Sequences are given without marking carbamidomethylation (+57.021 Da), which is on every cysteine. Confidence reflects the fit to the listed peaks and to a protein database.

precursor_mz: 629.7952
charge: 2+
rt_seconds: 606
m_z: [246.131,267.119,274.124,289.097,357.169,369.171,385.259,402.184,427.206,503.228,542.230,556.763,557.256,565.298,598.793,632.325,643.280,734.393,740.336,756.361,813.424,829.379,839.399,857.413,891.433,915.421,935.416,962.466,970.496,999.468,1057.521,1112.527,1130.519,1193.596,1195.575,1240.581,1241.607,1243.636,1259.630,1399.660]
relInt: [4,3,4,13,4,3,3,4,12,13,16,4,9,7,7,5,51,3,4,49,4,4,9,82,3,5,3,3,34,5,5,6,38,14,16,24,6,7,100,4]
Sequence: GACLTLTDHDR [very high]
Formula: C50H83N17O19S
Calculated monoisotopic mass: 1257.5772 Da
Error: -1.1 ppm
Intensity explained: 58%
Cleavages seen: 7 of 10
Protein's organism: Mus musculus
Stretches of unproven order: G1-A2, H9-R11
Annotated peaks:
274.124 internal CL
289.097 b3
402.184 b4
427.206 y3
503.228 b5
542.230 y4
556.763 y9-H2O++
557.256 y9-NH3++
643.280 y5
756.361 y6
839.399 y7-H2O
857.413 y7
970.496 y8
1112.527 y9-H2O
1130.519 y9

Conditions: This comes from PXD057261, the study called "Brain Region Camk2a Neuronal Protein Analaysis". The specimen is from Mus musculus. Camk2a+ excitatory neurons in mice were labelled in vivo with a cell-type-specific BONCAT tool (mutant PheRS expressed under Camk2a-Cre), brain regions were dissected, and labelled nascent proteins were enriched and analysed by LC-MS. These runs compare cortex from a BONCAT transgenic mouse with a wild-type background control to identify labelled neuronal proteins. Sample details: extract: BONCAT-labelled protein enrichment (DBCO beads). Cleaved with trypsin. The spectra were recorded on timsTOF Pro.